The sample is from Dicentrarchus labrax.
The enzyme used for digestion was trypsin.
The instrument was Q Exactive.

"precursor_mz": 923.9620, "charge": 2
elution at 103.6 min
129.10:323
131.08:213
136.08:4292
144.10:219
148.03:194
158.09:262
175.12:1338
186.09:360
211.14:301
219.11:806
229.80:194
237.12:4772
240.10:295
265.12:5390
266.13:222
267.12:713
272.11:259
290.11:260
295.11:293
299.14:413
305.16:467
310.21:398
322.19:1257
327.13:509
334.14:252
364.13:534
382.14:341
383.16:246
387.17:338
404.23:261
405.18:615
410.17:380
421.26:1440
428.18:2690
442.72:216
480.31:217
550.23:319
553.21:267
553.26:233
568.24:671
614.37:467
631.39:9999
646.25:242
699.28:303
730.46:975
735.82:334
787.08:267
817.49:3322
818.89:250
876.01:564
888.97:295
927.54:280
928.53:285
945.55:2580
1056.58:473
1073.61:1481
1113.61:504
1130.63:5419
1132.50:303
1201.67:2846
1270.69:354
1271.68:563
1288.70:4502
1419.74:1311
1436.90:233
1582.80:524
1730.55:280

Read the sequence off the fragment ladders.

Charge 2+ and m/z 923.9620 put the neutral mass of the precursor at 1845.909 Da.

y series, read from the C-terminus, starting from water plus a proton (19.018):
y1 175.12: +156.10 = R
y2 322.19: +147.07 = F
y3 421.26: +99.07 = V
y5 631.39: +210.13 = a mass that would fit L/I + P
y6 730.46: +99.07 = V
y7 817.49: +87.03 = S
y8 945.55: +128.06 = Q
y9 1073.61: +128.06 = Q
y10 1130.63: +57.02 = G
y11 1201.67: +71.04 = A
y12 1288.70: +87.03 = S
y13 1419.74: +131.04 = M
y14 1582.80: +163.06 = Y
Last y ion to whole peptide (MH+): 264.12 = a mass that would fit T + Y

b ladder, starting at 1.007 for a proton, read from the N-terminus:
b2 265.12: +264.11 = a mass that would fit T + Y
b3 428.18: +163.06 = Y
b5 646.25: +218.07 = a mass that would fit A + M(+15.99), or M + S

These steps get as far as {264.11}YMSAGQQSV{210.13}VFR, leaving the gaps open.

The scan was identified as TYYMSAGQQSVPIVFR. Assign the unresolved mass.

The gap of 264.11 is TY, calculated 264.111.
The gap of 210.13 is PI, calculated 210.137.
Whole peptide: calculated 1845.908 Da, measured 1845.909.

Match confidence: very high, 99%
Fragment matches:
136.08	Imm-Y
158.09	y1-NH3
175.12	y1
186.09	internal-GQ
211.14	internal-PI
237.12	a2
265.12	b2
267.12	internal-YM-CO
272.11	internal-MSA-H2O
290.11	internal-MSA
295.11	internal-YM
299.14	internal-YY-CO
305.16	y2-NH3
310.21	internal-VPI
322.19	y2
327.13	internal-YY
364.13	internal-YMS-H2O
382.14	internal-YMS
404.23	y3-NH3
410.17	b3-H2O
421.26	y3
428.18	b3
614.37	y5-NH3
631.39	y5
646.25	b5
699.28	b6-H2O
730.46	y6
817.49	y7
927.54	y8-H2O
928.53	y8-NH3
945.55	y8
1056.58	y9-NH3
1073.61	y9
1113.61	y10-NH3
1130.63	y10
1201.67	y11
1270.69	y12-H2O
1271.68	y12-NH3
1288.70	y12
1419.74	y13
1582.80	y14